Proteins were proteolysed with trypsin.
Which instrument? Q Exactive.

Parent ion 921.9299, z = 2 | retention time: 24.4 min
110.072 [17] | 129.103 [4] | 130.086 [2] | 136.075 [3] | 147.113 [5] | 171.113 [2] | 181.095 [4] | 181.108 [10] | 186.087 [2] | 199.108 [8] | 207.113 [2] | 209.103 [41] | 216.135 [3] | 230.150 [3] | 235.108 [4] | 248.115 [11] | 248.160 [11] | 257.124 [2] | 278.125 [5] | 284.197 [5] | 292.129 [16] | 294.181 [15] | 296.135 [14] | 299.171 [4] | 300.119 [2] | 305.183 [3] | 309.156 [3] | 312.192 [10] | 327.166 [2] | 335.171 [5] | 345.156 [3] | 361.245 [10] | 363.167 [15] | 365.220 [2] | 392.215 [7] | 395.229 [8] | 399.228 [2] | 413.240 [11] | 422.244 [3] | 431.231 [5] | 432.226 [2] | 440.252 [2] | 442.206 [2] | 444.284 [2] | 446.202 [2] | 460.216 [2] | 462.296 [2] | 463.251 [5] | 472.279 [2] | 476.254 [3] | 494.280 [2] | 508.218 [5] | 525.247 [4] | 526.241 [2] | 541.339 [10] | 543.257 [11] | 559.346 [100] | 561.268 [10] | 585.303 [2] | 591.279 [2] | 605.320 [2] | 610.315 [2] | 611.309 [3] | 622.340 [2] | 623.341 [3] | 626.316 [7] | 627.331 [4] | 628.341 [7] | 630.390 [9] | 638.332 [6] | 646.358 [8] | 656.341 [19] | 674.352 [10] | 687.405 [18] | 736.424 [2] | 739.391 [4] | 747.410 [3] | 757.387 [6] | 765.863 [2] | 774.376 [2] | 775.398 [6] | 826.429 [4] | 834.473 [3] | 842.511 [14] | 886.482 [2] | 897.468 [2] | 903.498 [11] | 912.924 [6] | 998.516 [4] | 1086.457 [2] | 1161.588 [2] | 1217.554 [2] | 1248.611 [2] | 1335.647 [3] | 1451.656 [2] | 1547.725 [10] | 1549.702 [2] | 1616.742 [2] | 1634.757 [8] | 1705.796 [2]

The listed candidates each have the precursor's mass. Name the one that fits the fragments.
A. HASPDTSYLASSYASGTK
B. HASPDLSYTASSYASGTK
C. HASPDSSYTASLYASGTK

Best fit: C
Tally of matched b and y ions: 16 for A, 16 for B and 21 for C.

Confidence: confident, 99%
Fragment assignments:
- immonium H, 110.072
- y(1)-H2O+, 129.103
- y(1)-NH3+, 130.086
- immonium Y, 136.075
- y(1)+, 147.113
- a(2)+, 181.108
- b(2)+, 209.103
- y(2)-H2O+, 230.150
- y(2)+, 248.160
- b(3)-H2O+, 278.125
- b(3)+, 296.135
- internal-SPD, 300.119
- y(3)+, 305.183
- y(4)+, 392.215
- y(5)+, 463.251
- b(5)+, 508.218
- y(6)+, 626.316
- y(7)+, 739.391
- y(8)+, 826.429
- y(9)+, 897.468
- parent-H2O++, 912.924
- y(10)+, 998.516
- b(11)-H2O+, 1086.457
- y(11)+, 1161.588
- b(12)+, 1217.554
- y(12)+, 1248.611
- y(13)+, 1335.647
- b(14)+, 1451.656
- y(15)+, 1547.725
- y(16)-H2O+, 1616.742
- y(16)+, 1634.757
- y(17)+, 1705.796